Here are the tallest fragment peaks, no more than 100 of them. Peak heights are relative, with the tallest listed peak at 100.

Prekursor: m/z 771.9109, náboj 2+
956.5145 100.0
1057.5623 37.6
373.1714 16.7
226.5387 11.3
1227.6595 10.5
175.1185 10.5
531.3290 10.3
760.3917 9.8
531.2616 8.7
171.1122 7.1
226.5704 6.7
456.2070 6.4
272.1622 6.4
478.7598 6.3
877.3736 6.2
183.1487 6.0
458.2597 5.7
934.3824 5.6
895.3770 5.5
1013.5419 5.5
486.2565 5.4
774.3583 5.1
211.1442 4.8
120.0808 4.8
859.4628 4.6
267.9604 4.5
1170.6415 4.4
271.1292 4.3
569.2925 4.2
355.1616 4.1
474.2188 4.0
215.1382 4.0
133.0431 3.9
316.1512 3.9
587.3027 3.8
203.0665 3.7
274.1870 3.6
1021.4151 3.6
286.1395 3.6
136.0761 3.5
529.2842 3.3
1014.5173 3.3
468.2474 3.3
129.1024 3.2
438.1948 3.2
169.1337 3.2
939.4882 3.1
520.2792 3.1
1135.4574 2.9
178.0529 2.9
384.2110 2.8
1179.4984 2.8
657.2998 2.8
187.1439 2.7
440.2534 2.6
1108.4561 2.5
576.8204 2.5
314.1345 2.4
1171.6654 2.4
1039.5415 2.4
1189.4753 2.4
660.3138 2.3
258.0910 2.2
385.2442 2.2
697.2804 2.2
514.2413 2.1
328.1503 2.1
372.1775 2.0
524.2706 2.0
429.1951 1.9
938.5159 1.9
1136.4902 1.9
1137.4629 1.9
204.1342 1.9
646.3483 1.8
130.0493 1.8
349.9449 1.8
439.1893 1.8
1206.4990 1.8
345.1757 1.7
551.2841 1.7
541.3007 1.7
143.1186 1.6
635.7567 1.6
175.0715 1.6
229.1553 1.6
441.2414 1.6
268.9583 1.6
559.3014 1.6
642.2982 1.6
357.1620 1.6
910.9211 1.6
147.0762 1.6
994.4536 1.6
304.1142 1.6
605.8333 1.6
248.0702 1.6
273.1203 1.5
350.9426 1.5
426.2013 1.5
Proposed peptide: SDLGLTPVNDGTVVR - 0.99
Modifications: none
Elemental formula: C65H111N19O24
Monoisotopic mass: 1541.8049 Da
Precursor mass error: +1.5 ppm
Protein's organism: Fervidobacterium pennivorans
Neutral mass: 1541.807 Da
Cleavage: one end was not made by the enzyme
Peaks accounted for: 143.12 int LG-CO, 171.11 int LG, 175.07 a2+, 175.12 y1+, 187.14 int LT-CO, 203.07 b2+, 215.14 int LT, 272.16 int GLT, 274.19 y2+, 286.14 int DLG, 316.15 b3+, 345.18 a4+, 355.16 b4-H2O+, 373.17 b4+, 385.24 int LGLT, 458.26 a5+, 468.25 b5-H2O+, 478.76 y9++, 486.26 b5+, 520.28 y10-H2O++, 529.28 y10++, 531.33 y5+, 569.29 b6-H2O+, 576.82 y11-H2O++, 587.30 b6+, 605.83 y12-NH3++, 646.35 y6+, 760.39 y7+, 859.46 y8+, 938.52 y9-H2O+, 939.49 y9-NH3+, 956.51 y9+, 1039.54 y10-H2O+, 1057.56 y10+, 1170.64 y11+, 1227.66 y12+

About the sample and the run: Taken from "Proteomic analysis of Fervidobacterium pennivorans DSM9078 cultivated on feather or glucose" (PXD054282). Species sampled: Fervidobacterium pennivorans DSM 9078. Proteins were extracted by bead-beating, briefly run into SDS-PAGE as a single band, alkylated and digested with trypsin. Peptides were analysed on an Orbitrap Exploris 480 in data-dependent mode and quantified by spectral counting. Enzyme used for proteolysis: trypsin. Data acquired on Orbitrap Exploris 480.